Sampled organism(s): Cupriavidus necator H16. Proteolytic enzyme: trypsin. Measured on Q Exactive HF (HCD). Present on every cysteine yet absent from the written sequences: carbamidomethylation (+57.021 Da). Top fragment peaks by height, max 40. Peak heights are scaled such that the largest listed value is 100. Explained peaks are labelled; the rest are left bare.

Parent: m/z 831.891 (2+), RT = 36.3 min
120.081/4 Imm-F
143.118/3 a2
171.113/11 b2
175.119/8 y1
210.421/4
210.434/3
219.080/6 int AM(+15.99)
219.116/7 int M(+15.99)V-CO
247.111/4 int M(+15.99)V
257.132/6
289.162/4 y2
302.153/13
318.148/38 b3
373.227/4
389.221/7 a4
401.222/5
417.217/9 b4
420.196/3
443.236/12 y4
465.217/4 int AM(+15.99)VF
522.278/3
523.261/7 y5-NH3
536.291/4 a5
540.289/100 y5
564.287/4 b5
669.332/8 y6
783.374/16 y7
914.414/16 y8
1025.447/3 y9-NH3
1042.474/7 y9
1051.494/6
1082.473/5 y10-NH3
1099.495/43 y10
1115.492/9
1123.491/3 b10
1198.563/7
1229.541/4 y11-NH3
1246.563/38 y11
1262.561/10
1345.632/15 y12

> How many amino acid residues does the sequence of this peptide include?
15 amino acid residues.

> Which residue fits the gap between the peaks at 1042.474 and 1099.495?
Here the gap is 57.021, a match for glycine (G) with its residue mass of 57.021.

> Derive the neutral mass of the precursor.
1661.767 Da, found by subtracting 1.00728 from the m/z and multiplying the difference by 2.

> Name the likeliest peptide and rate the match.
{"VAM(+15.99)VFGQMNEPPGNR": 0.99}

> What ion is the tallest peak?
The annotation at m/z 540.289 is y5, which stands for the last 5 residues (PPGNR), charge 1+.

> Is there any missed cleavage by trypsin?
No missed sites.

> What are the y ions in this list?
y1, y2, y4, y5, y6, y7, y8, y9, y10, y11 and y12.